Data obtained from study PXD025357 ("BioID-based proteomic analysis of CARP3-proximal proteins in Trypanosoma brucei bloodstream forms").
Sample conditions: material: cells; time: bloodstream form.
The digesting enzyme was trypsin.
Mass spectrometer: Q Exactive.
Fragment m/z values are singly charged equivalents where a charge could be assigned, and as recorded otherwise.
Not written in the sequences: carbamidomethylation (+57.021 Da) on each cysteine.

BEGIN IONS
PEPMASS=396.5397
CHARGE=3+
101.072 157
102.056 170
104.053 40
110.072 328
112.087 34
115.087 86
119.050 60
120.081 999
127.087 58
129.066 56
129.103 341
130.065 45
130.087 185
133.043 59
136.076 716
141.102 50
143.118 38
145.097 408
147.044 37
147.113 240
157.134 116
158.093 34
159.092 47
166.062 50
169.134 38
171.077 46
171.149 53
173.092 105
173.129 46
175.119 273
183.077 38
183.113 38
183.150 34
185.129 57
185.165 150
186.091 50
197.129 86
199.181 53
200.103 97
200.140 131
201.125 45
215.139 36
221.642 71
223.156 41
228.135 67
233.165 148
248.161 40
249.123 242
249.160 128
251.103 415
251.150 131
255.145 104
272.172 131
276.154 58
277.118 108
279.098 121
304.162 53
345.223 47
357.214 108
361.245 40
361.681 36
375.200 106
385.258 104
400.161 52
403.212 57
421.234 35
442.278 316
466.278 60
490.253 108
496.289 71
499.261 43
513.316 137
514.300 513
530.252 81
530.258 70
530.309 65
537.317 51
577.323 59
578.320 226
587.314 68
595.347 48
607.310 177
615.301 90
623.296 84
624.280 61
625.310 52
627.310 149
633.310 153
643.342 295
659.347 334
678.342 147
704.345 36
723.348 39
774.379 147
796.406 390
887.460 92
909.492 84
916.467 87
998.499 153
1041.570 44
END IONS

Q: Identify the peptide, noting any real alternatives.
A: TAQLFHDVEK (very strong, 99%)

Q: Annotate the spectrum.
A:
120.08: F immonium
145.10: a2
129.10: y1-H2O
110.07: H immonium
147.11: y1
130.09: y1-NH3
102.06: E immonium
101.07: Q immonium
998.50: y8-NH3
627.31: y5
774.38: y6
490.25: y4
357.21: y3-H2O
173.09: b2
887.46: y7
276.15: y2
400.16: internal FHD
499.26: y8-H2O(2+)

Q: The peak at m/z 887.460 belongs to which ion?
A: m/z 887.460 = y7; the last 7 residues (LFHDVEK), charge 1+.

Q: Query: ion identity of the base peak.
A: Ion F immonium is the peak at m/z 120.081: the immonium ion of phenylalanine.

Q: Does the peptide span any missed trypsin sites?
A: No missed sites.

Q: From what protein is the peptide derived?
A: Receptor-type adenylate cyclase ESAG 4 (ESAG4, Q26721), residues 731 to 740; it is shared, with other genes numbering 7.